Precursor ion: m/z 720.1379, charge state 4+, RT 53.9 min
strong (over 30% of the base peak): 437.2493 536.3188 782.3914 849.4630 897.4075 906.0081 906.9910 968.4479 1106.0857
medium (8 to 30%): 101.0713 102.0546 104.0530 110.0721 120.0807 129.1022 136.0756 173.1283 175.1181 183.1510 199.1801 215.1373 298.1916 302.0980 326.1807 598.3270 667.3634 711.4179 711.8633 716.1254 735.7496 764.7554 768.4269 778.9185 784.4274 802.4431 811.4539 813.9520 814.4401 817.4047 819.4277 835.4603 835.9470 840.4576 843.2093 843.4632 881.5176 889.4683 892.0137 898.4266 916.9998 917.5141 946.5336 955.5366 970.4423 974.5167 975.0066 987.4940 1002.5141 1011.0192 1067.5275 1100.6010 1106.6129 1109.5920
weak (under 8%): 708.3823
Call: SGVGKSETALGLIERGAALVADDMVYVR (confidence 99%)
Formula: C124H209N35O41S
Calculated monoisotopic mass: 2876.5066 Da
Precursor mass error: +5.5 ppm
Matched intensity: 61%
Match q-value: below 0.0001
Protein: HPr kinase/phosphorylase (hprK, B2UMM0)
Taxon: Akkermansia muciniphila
Residues whose order the peaks leave open: S1-A9, I13-A17, Y26-V27
Assigned peaks:
102.0546	imm E
104.0530	imm M
136.0756	imm Y
175.1181	y1
302.0980	int. ADD
437.2493	y3
536.3188	y4
598.3270	b13-18^2+
667.3634	y5
782.3914	y6
813.9520	b17^2+
814.4401	b25^3+
817.4047	b9
840.4576	b18-18^2+
849.4630	b18^2+
889.4683	y16^2+
897.4075	y7
906.0081	b19^2+
946.5336	b20-18^2+
955.5366	b20^2+
968.4479	y8
974.5167	y18^2+
987.4940	b11
1067.5275	y9
1100.6010	b12
1106.0857	b23^2+

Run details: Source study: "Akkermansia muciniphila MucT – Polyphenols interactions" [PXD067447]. Sampled organism(s): Akkermansia muciniphila ATCC BAA-835. The sample: strain: MucT (ATCC BAA-835); material: cells; medium: basal medium; treatment: vehicle control; time: 21 h. Protein digestion was performed with trypsin. The spectra come from Orbitrap Exploris 480, and fragmentation was by HCD.